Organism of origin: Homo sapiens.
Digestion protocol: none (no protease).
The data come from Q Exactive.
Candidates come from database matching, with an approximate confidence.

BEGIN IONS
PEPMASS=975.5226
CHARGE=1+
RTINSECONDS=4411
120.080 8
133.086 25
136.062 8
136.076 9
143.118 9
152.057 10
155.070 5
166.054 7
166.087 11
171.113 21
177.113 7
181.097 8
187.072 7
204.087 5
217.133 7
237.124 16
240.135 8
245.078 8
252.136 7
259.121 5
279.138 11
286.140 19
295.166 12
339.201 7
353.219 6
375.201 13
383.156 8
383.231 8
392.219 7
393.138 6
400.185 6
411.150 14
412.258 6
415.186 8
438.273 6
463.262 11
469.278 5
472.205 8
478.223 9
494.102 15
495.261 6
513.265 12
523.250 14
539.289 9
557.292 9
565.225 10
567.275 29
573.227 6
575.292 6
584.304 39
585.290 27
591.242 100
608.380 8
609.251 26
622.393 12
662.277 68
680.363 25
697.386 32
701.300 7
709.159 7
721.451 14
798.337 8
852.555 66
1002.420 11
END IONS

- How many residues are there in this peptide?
  Its length is 9 residues.

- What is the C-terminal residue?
  Residue: methionine (M).

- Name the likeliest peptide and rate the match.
    DAVNLALLM(+15.99) | 99%

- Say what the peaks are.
  166.054 y1, 187.072 b2, 279.138 y2, 286.140 b3, 383.156 b4-NH3, 392.219 y3, 400.185 b4, 412.258 NLAL internal, 463.262 y4, 495.261 b5-H2O, 513.265 b5, 567.275 b6-NH3, 584.304 b6, 680.363 b7-NH3, 697.386 b7

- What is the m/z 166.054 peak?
  mz=166.054; ion=y1; description=the last residue (M), charge 1+

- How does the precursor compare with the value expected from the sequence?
  Calculation gives m/z 975.5179, hence an error of +4.8 ppm.